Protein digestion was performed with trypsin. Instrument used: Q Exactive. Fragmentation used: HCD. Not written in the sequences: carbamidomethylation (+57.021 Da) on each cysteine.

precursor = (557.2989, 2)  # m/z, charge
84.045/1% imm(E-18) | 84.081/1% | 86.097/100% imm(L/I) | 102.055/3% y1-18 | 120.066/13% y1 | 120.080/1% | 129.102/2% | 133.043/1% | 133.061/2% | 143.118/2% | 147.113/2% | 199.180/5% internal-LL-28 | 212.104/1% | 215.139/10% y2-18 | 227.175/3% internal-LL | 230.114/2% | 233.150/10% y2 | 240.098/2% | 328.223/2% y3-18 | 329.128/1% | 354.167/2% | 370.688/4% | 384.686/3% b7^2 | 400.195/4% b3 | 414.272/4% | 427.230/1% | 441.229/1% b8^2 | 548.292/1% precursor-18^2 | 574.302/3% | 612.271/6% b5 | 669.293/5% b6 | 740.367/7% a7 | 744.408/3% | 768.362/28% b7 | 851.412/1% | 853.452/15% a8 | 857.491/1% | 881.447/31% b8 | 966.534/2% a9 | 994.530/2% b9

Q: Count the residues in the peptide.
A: 10 amino acid residues.

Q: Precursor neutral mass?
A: The neutral mass is 1112.583 Da, from (m/z − 1.00728) × 2.

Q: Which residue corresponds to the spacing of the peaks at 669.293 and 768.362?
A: The residue mass of valine (V) is 99.068, which matches the gap of 99.069.

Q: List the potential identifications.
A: NERPDGVLLT
Match confidence: high, 99%

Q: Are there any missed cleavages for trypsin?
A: No site was missed.

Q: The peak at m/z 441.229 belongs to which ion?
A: That's b8^2 at m/z 441.229, in other words the first 8 residues (NERPDGVL), charge 2+.